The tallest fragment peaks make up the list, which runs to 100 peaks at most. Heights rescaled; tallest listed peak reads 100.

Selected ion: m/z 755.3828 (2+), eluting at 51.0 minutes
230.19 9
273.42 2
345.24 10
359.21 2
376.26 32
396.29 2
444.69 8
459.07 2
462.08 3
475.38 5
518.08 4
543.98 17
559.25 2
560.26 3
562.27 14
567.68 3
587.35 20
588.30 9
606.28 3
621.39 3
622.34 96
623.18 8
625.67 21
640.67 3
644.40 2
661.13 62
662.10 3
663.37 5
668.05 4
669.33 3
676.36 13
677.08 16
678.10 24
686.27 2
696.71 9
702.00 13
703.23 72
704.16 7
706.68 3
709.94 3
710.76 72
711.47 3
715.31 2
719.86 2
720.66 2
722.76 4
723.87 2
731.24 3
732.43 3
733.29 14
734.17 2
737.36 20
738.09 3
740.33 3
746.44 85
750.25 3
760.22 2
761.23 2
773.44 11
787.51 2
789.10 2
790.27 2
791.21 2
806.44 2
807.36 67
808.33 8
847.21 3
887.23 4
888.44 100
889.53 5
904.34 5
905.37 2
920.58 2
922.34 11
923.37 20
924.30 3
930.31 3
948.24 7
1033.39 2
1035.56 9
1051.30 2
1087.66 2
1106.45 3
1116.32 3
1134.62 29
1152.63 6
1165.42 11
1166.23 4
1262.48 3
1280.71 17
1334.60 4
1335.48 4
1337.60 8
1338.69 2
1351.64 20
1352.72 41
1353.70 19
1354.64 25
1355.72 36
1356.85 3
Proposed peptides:
- [+229.1629]-DNEDGSTWK[+229.1629] | 99%
Modified residues: a TMT 6/10/11-plex tag on the N-terminus and a TMT 6/10/11-plex tag on K9 | Formula: C59[13C]8H102N14[15N]2O23 | Bond coverage: 8 of 8 | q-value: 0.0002 | Source protein: Na(+)/H(+) exchange regulatory cofactor NHE-RF2 (Nherf2, Q9JHL1) | Location: 283-291 | Organism: Mus musculus | Order not shown by the fragments: none
What each peak is: 376.26 y1 | 562.27 y2 | 663.37 y3 | 807.36 y5 | 922.34 y6 | 1165.42 y8 | 345.24 b1 | 459.07 b2 | 703.23 b4 | 760.22 b5 | 847.21 b6 | 948.24 b7 | 359.21 y1-NH3 | 732.43 y4-H2O | 733.29 y4-NH3 | 904.34 y6-H2O | 1033.39 y7-H2O | 930.31 b7-H2O | 1116.32 b8-H2O | 560.26 a3 | 1106.45 a8 | 746.44 parent-H2O++ | 704.16 b4 13C | 734.17 y4-NH3 13C | 808.33 y5 13C | 1166.23 y8 13C

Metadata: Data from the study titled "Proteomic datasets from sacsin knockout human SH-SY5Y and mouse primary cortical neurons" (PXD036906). In terms of species, the sample is from Mus musculus. Proteolysis was carried out with trypsin. Precursor fragmentation: CID. Expect fragment mass errors of up to 0.5 m/z.